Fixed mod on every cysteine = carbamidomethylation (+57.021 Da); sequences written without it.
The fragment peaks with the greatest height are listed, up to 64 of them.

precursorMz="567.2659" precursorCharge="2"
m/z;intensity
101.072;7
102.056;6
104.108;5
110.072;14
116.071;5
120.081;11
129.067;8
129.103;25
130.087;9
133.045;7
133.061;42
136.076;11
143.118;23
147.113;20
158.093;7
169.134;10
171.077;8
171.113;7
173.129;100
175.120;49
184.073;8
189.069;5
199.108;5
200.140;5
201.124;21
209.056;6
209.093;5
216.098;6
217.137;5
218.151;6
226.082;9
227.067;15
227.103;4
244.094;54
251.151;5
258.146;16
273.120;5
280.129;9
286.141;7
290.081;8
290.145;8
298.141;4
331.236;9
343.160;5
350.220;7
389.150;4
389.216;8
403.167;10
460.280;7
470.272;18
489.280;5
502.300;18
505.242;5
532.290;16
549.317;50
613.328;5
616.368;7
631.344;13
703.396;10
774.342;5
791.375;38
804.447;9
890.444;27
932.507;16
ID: DQVCELVDR [99%]
Chemical formula: C45H76N14O18S | Precursor mass error: -0.9 ppm | Share of listed intensity explained: 35% | Bond coverage: 7 of 8 | Observed mass: 1132.517 Da
Ions assigned: 175.120 is y_1 | 290.145 is y_2 | 389.216 is y_3 | 502.300 is y_4 | 631.344 is y_5 | 791.375 is y_6 | 890.444 is y_7 | 244.094 is b_2 | 343.160 is b_3 | 158.093 is y_1-NH3 | 273.120 is y_2-NH3 | 613.328 is y_5-H2O | 774.342 is y_6-NH3 | 226.082 is b_2-H2O | 227.067 is b_2-NH3 | 216.098 is a_2 | 389.150 is int VCE | 403.167 is int CEL | 101.072 is Imm-Q | 102.056 is Imm-E | 133.045 is Imm-C(cam)

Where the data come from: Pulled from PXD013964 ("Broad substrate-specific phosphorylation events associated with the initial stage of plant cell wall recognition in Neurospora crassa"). This sample is of Neurospora crassa origin. Conditions of this sample: strain: FGSC 2489; genotype: wild type; medium: Vogel's salts, pre-grown on 2% sucrose; treatment: D-xylose; dose: 2 mM; time: 2 minute. enzyme=trypsin. The peptides were measured on Q Exactive.